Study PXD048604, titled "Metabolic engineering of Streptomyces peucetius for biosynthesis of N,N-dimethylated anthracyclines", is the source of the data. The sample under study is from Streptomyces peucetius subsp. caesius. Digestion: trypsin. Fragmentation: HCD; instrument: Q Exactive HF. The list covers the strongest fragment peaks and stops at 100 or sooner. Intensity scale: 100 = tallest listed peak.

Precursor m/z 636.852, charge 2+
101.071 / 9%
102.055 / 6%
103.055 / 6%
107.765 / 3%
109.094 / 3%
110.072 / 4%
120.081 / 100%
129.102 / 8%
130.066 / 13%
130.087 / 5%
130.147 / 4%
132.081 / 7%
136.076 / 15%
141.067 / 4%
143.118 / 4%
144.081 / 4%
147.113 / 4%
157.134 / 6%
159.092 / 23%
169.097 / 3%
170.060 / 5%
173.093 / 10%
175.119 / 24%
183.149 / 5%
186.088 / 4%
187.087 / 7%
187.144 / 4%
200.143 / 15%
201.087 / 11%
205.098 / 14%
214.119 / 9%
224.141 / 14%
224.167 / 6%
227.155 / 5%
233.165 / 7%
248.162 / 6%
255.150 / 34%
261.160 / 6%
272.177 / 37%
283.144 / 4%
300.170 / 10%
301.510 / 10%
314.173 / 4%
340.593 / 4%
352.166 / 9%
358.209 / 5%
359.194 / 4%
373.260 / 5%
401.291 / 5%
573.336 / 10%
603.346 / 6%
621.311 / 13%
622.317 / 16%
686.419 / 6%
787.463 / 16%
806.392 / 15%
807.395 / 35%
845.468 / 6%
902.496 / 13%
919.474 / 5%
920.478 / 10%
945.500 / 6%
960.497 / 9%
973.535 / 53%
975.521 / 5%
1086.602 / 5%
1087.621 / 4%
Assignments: y1 = 175.12 | y3 = 373.26 | y5 = 573.34 | y6 = 686.42 | y7 = 787.46 | y8 = 902.50 | y9 = 973.54 | y10 = 1086.60 | b2 = 300.17 | a2 = 272.18 | LAE internal = 314.17 | imm(E) = 102.06 | imm(W) = 159.09
Assignment: WLADTLAEVVR, confident
Mods: none
Molecular formula: C58H93N15O17
Calculated mass: 1271.6874 Da
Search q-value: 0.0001
Neutral mass: 1271.689 Da
Stretches of unproven order: A7-E8